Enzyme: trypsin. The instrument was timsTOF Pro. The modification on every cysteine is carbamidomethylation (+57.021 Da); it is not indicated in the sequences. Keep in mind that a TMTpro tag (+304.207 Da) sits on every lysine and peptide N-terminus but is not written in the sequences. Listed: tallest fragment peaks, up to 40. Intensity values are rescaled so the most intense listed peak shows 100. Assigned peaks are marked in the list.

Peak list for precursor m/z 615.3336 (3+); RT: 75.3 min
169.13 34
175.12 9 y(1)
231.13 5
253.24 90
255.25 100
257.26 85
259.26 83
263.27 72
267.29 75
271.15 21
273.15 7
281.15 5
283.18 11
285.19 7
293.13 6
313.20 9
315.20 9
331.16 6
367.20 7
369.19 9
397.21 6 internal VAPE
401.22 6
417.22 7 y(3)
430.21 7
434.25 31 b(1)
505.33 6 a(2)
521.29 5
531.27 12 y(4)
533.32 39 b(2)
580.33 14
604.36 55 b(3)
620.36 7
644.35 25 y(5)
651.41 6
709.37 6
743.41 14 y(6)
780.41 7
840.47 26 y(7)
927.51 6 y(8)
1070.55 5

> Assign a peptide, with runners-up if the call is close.
EVAPESSPVLNNQR (almost certain, 99%)

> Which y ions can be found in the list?
y1, y3, y4, y5, y6, y7 and y8.